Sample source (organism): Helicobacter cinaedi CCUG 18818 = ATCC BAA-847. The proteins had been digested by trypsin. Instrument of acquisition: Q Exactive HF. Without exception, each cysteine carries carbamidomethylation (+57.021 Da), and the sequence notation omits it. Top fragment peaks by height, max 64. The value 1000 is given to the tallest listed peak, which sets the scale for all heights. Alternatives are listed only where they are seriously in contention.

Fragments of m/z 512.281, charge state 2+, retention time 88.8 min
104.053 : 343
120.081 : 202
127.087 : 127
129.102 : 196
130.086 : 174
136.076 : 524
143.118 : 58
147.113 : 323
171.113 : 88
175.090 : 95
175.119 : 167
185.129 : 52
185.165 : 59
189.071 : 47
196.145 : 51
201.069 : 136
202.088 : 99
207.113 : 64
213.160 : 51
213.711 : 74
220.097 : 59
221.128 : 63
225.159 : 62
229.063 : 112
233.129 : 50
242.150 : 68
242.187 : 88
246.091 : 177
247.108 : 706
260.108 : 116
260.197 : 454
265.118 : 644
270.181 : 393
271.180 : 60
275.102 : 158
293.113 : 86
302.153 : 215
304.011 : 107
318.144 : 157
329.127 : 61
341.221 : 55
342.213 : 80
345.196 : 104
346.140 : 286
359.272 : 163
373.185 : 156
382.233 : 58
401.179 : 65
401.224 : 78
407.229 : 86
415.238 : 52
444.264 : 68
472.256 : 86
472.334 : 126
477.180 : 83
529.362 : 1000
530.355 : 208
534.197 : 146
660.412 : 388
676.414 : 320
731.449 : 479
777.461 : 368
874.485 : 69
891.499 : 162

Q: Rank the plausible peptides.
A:
#1 EYAMGLVLK: 99%

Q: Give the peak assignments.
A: 265.12 a2, 136.08 imm Y, 731.45 y7, 260.20 y2, 270.18 int GLV, 660.41 y6, 104.05 imm M, 147.11 y1, 346.14 b3-H2O, 302.15 int MGL, 129.10 y1-H2O, 130.09 y1-NH3, 275.10 b2-H2O, 534.20 b5-H2O, 260.11 int AMG, 242.19 y2-H2O, 171.11 int GL, 293.11 b2, 477.18 b4-H2O, 401.22 int MGLV, 185.17 int LV-CO, 143.12 int GL-CO, 213.16 int LV, 189.07 int MG

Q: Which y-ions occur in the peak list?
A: y1, y2, y6 and y7.

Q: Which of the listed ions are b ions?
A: b2.

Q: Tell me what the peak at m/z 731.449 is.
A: m/z 731.449 is assigned as y7, that is, the last 7 residues (AMGLVLK), charge 1+.

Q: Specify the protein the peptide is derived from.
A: Phosphoribosylamine--glycine ligase (purD, A0AAI8QGD7), residues 14 to 22.